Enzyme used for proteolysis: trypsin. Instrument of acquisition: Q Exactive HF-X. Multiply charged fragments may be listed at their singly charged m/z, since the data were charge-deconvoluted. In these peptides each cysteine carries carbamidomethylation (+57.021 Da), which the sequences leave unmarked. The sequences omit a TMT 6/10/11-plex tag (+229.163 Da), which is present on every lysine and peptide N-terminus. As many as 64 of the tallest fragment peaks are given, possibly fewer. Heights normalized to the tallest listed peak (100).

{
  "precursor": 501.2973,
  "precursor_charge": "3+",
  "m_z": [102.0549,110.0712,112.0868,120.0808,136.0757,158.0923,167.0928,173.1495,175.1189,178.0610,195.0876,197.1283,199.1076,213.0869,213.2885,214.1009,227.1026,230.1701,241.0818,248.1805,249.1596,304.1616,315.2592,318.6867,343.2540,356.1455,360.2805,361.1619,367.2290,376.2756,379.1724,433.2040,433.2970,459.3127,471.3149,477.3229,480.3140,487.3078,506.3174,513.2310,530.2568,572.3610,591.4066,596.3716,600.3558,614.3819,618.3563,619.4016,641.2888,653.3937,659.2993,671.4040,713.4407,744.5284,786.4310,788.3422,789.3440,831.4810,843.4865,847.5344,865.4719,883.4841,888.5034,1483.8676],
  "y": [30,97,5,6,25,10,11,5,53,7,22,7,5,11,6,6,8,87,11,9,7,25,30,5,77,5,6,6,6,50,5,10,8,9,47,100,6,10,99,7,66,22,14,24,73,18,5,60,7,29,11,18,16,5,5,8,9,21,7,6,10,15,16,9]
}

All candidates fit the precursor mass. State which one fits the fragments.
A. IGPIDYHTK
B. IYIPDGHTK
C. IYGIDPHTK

B
For the b and y ions, the match counts are 5 for A, 11 for B and 6 for C.

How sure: 99%
Peak annotations:
110.0712	imm(H)
136.0757	imm(Y)
167.0928	int GH-28
195.0876	int GH
213.0869	int PD
230.1701	intact tag
315.2592	a1
343.2540	b1
376.2756	y1
459.3127	y2-18
477.3229	y2
506.3174	b2
591.4066	a3
596.3716	y3-18
614.3819	y3
619.4016	b3
653.3937	y4-18
671.4040	y4
786.4310	y5
831.4810	b5
865.4719	y6-18
883.4841	y6
888.5034	b6